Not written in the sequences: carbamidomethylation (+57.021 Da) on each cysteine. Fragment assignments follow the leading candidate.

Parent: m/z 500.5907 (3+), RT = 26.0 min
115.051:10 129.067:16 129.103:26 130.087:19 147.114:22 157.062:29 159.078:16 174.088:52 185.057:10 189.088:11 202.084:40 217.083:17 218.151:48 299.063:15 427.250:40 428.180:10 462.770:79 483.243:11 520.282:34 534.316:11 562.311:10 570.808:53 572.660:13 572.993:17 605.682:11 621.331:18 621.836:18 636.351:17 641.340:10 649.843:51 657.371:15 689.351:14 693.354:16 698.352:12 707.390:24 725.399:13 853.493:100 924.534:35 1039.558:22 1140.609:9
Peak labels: 147.114 y1 | 218.151 y2 | 657.371 y6 | 853.493 y8 | 427.250 y8^2 | 924.534 y9 | 462.770 y9^2 | 1039.558 y10 | 520.282 y10^2 | 1140.609 y11 | 570.808 y11^2 | 621.331 y12^2 | 649.843 y13^2 | 693.354 y14^2 | 202.084 b2 | 129.103 y1-18 | 130.087 y1-17 | 185.057 b2-17 | 174.088 a2 | 159.078 int(GT) | 189.088 int(TD-28) | 217.083 int(TD) | 636.351 int(PVRPGE) | 621.836 y12^2 iso1
Leading candidate: NSGTTDAPVRPGEAK
How sure: 0.99
Mods: none | Calculated mass: 1498.7376 Da | Bonds covered: 10 of 14 | Observed mass: 1498.750 Da

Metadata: Sampled organism(s): Homo sapiens. Fragmentation | HCD.